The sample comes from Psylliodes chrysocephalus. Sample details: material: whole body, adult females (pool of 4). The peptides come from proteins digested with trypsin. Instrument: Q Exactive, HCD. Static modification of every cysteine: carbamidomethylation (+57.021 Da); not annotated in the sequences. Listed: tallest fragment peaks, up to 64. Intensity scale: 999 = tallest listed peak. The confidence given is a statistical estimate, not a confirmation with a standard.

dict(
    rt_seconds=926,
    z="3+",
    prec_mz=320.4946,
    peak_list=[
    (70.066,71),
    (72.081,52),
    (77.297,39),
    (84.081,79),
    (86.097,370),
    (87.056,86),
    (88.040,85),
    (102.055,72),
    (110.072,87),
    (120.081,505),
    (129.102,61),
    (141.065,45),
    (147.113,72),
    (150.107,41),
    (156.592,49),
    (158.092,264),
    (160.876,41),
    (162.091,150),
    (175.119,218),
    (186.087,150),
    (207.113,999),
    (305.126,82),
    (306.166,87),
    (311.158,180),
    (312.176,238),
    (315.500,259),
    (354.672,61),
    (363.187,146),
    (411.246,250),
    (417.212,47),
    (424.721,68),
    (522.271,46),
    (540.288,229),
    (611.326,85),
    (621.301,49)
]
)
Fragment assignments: [(175.119, "y1 +R"), (312.176, "y2 +H"), (156.592, "y2^2"), (411.246, "y3 +V"), (540.288, "y4 +E"), (611.326, "y5 +A"), (306.166, "y5^2"), (363.187, "y6^2 +N"), (158.092, "y1-NH3"), (354.672, "y6-NH3^2"), (207.113, "a2"), (186.087, "int NA"), (72.081, "V immonium"), (87.056, "N immonium"), (102.055, "E immonium"), (110.072, "H immonium"), (120.081, "F immonium")]
Peptide: SFNAEVHR
Confidence in the match: confident
PTMs: none; Chemical formula: C41H62N14O13; Monoisotopic mass: 958.4621 Da; Intensity explained: 67%; Backbone bonds with an ion: 6 of 7; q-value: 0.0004; From protein: Large ribosomal subunit protein uL18 (PSYICH_LOCUS7835, A0A9P0G8F7); Position in protein: 189-196